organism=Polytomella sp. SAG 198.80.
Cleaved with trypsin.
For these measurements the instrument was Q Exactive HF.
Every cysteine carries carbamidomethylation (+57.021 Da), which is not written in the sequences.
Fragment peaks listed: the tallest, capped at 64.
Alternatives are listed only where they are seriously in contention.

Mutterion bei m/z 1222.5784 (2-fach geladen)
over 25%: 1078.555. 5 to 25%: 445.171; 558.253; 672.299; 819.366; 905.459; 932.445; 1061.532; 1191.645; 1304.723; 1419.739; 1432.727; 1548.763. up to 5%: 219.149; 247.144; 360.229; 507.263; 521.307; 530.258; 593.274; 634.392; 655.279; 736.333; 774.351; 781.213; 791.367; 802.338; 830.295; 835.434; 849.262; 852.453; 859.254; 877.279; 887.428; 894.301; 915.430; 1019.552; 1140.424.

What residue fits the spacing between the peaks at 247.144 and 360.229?
Difference 113.085, in line with leucine or isoleucine (L/I) (residue mass 113.084).

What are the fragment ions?
219.149 = a2 | 247.144 = b2 | 360.229 = b3 | 445.171 = internal-PEW(+31.99) | 507.263 = b4 | 521.307 = y4 | 558.253 = internal-IPEW(+31.99) | 593.274 = internal-W(+31.99)LNF | 634.392 = y5 | 672.299 = internal-PEW(+31.99)LN | 736.333 = b6 | 819.366 = internal-PEW(+31.99)LNF | 835.434 = y6-NH3 | 852.453 = y6 | 1061.532 = y8-NH3 | 1078.555 = y8 | 1140.424 = b9 | 1191.645 = y9 | 1304.723 = y10 | 1419.739 = y11

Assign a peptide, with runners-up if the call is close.
VFIM(+15.99)DNCEDIIPEW(+31.99)LNFIK (strong)

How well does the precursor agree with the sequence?
Calculated m/z 1222.5793 implies an error of -0.7 ppm.

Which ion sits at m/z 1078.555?
The peak at m/z 1078.555 comes from y8, that is, the last 8 residues (PEWLNFIK), charge 1+.

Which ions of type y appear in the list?
y4, y5, y6, y8, y9, y10 and y11.